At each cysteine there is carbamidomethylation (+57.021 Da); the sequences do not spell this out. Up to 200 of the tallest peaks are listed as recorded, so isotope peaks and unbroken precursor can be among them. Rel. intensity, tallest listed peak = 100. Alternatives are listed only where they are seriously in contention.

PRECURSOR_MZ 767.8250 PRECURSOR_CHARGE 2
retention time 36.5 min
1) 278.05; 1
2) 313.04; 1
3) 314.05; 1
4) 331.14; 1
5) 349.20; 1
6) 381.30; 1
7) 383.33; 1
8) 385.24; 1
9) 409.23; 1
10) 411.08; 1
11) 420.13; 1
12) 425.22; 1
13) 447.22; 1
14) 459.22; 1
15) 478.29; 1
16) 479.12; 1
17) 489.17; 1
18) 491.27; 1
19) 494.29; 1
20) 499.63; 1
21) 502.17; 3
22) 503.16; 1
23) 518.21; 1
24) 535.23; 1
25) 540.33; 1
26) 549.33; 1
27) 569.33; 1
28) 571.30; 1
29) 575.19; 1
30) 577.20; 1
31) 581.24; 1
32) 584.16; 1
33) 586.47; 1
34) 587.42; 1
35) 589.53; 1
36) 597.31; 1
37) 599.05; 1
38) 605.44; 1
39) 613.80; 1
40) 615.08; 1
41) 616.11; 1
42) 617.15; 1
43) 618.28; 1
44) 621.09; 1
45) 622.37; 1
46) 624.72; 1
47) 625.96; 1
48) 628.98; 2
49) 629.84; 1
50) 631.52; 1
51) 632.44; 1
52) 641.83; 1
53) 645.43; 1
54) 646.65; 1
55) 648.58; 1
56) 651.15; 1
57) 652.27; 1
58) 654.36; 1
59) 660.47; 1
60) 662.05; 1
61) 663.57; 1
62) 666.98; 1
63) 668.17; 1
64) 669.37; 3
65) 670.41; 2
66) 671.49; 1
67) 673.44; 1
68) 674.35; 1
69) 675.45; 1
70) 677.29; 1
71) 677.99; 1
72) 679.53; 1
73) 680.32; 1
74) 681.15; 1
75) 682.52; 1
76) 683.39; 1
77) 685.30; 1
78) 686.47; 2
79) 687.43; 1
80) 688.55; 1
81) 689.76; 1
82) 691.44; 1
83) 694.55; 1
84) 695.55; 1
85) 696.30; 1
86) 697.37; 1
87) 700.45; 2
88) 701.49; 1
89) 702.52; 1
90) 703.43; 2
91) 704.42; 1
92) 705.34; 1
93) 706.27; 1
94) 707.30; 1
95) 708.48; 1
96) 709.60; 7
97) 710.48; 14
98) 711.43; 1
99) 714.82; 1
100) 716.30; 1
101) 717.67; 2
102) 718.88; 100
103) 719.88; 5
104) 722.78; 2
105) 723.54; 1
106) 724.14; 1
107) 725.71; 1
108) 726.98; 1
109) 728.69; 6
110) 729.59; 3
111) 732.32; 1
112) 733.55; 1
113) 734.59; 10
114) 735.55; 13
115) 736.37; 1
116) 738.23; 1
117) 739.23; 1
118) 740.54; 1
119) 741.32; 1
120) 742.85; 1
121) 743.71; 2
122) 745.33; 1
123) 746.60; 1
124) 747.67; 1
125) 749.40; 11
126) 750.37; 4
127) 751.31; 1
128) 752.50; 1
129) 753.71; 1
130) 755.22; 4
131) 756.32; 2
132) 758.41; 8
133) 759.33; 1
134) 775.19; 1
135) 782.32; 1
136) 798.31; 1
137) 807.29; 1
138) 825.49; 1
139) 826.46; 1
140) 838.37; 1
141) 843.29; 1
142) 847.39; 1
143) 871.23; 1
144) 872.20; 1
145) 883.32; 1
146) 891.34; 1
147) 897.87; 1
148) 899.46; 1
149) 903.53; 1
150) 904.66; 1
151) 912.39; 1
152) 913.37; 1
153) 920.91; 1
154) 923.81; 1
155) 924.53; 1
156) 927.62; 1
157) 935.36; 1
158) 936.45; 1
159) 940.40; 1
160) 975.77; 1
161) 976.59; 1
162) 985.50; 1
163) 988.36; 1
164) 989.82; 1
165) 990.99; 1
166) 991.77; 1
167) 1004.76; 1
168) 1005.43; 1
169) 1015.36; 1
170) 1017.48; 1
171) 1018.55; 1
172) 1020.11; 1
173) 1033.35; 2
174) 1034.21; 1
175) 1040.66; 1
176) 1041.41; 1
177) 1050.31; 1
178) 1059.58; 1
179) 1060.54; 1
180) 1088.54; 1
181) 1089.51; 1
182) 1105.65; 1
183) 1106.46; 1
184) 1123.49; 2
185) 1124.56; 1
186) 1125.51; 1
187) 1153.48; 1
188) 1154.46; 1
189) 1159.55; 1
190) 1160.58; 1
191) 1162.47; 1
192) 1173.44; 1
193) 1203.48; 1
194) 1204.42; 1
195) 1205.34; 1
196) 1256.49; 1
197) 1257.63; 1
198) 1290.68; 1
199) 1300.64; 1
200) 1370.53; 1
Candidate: T(+79.97)PPAANQASDPEEK
Est. probability: 0.85
Modified residues: phosphorylation on T1; Chemical formula: C60H96N17O28P; Calculated monoisotopic mass: 1533.6348 Da; Precursor mass error: +0.4 ppm; Matched intensity: 41%; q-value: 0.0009; Species: Mus musculus; Observed mass: 1533.635 Da
Fragment assignments: y4+ at 502.17, y12++ at 628.98, b10+ at 1033.35, y6-H2O+ at 686.47, y7-NH3+ at 758.41, precursor-H3PO4++ at 718.88, y4+ isotope at 503.16, y6-H2O+ isotope at 687.43, y7-NH3+ isotope at 759.33, b10+ isotope at 1034.21

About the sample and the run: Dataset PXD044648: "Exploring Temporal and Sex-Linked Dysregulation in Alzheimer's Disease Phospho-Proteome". The sample is from Mus musculus. Proteins were subjected to digestion with trypsin. Run on LTQ Orbitrap Elite, fragmented with CID. Fragment masses are of low resolution, good to about 0.5 m/z.